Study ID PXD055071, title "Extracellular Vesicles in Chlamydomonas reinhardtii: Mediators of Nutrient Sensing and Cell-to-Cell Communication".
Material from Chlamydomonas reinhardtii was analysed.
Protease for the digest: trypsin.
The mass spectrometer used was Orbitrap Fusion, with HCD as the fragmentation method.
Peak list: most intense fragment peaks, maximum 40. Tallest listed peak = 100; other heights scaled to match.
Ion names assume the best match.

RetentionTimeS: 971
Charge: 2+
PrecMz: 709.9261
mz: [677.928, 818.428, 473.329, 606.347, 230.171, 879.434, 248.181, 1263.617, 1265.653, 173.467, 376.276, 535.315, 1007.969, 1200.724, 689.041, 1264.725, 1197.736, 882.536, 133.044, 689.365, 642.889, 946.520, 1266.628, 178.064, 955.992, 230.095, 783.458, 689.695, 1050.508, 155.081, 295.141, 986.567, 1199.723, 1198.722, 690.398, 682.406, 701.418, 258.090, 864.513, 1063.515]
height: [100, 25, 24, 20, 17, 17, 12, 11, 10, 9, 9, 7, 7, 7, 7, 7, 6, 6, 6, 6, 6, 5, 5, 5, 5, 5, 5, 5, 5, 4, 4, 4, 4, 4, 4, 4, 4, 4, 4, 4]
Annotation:
376.276,y1 +K(tmt)
473.329,y2 +P
946.520,b7
682.406,b5-CH4SO
783.458,b6-CH4SO
677.928,precursor-CH4SO++
701.418,precursor-NH3++
230.171,tag ion
Match: (tmt)-GQM(ox)LATVPK(tmt) [highly likely]
Modified residues: a TMT 6/10/11-plex tag on the N-terminus, oxidation on M3 and a TMT 6/10/11-plex tag on K9
Formula: C57[13C]8H113N13[15N]2O17S
Theoretical neutral mass: 1417.8369 Da
Matched intensity: 42%
Order taken from the database: G1-V7